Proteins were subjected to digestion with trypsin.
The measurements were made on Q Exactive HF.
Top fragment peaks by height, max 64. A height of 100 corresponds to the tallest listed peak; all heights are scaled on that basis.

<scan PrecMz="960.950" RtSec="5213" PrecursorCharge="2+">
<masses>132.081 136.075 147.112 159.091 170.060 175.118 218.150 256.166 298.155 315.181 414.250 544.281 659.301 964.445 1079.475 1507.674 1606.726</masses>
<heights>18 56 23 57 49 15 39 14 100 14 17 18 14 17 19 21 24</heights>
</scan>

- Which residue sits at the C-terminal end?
  Lysine, symbol K.

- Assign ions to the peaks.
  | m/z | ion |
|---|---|
| 136.075 | Imm-Y |
| 147.112 | y1 |
| 159.091 | Imm-W |
| 218.150 | y2 |
| 298.155 | b2-NH3 |
| 315.181 | b2 |
| 414.250 | b3 |
| 544.281 | y4 |
| 659.301 | y5 |
| 964.445 | y8 |
| 1079.475 | y9 |
| 1507.674 | y13 |
| 1606.726 | y14 |

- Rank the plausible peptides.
    WKVDEALDAAYDYYAK	90%

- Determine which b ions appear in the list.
  b2 and b3.

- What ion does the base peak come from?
  The ion b2-NH3 accounts for m/z 298.155: the first 2 residues (WK), charge 1+ after loss of ammonia.

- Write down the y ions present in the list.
  y1, y2, y4, y5, y8, y9, y13 and y14.

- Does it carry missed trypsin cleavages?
  1: after K2.